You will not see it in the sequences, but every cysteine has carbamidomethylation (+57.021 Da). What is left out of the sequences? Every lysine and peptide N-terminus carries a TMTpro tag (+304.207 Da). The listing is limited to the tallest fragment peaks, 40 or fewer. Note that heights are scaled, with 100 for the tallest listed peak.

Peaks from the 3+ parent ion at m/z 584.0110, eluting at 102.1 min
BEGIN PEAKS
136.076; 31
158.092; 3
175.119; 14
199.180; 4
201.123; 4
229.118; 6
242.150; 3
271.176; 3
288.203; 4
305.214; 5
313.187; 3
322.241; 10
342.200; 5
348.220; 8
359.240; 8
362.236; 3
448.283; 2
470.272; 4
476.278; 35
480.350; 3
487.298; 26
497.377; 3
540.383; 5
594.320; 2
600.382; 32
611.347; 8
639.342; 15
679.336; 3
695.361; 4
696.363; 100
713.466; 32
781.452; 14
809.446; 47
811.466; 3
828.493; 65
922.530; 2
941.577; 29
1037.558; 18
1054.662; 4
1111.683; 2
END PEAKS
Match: GNYGLLDLIQALR (prob. 0.99)
Modifications: only the fixed ones
Calculated mass: 1749.0110 Da
Precursor error: +0.1 ppm
Share of listed intensity explained: 93%
Cleavages seen: 12 of 12
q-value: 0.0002
Taxon: Rattus norvegicus
Peak identities: 175.119 [y1], 288.203 [y2], 359.240 [y3], 487.298 [y4], 600.382 [y5], 713.466 [y6], 828.493 [y7], 941.577 [y8], 1054.662 [y9], 1111.683 [y10], 362.236 [b1], 476.278 [b2], 639.342 [b3], 696.363 [b4], 809.446 [b5], 922.530 [b6], 1037.558 [b7], 158.092 [y1-17], 271.176 [y2-17], 470.272 [y4-17], 811.466 [y7-17], 679.336 [b4-17], 448.283 [a2], 611.347 [a3], 781.452 [a5], 201.123 [internal-LD-28], 229.118 [internal-LD], 242.150 [internal-IQ], 313.187 [internal-IQA], 342.200 [internal-LLD], 136.076 [imm. Y], 305.214 [cleaved tag]

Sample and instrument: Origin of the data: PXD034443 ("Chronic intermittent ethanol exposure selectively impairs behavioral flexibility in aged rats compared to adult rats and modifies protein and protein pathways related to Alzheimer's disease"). The sample was taken from Rattus norvegicus. Sample conditions: material: hippocampus; time: aged (70 weeks old at start); tmt mix: ethanol gavage and water gavage rats; fraction: 21. Digestion: trypsin. Note that the instrument was Q Exactive HF.